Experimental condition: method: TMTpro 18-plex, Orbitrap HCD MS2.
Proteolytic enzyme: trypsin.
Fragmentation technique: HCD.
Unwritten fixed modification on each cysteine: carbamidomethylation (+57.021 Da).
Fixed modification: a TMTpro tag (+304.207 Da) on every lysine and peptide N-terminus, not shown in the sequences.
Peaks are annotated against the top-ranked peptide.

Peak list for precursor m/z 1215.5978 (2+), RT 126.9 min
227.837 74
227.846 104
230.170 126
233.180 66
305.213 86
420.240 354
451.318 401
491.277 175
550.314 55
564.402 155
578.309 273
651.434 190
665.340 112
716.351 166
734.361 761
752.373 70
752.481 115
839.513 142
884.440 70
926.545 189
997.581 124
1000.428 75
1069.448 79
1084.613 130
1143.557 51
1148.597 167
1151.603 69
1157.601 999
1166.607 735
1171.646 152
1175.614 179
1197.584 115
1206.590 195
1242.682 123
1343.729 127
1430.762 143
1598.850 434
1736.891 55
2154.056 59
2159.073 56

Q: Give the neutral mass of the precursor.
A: The calculation (m/z − 1.00728) × 2 returns 2429.181 Da.

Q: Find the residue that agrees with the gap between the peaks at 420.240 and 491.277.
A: Spacing 71.037 -> alanine (A), residue mass 71.037.

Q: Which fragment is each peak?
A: [(451.318, "y1"), (564.402, "y2"), (651.434, "y3"), (752.481, "y4"), (839.513, "y5"), (926.545, "y6"), (997.581, "y7"), (1084.613, "y8"), (1171.646, "y9"), (1242.682, "y10"), (1343.729, "y11"), (1430.762, "y12"), (1598.850, "y14"), (420.240, "b1"), (491.277, "b2"), (578.309, "b3"), (665.340, "b4"), (1000.428, "b7"), (734.361, "b5-H3PO4"), (1069.448, "b8-H2O"), (550.314, "a3"), (1166.607, "precursor-H3PO4++"), (1206.590, "precursor-H2O++"), (305.213, "intact tag")]

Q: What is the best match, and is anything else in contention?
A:
1) DASSS[Phospho]PASTASSASSTSLK [99%]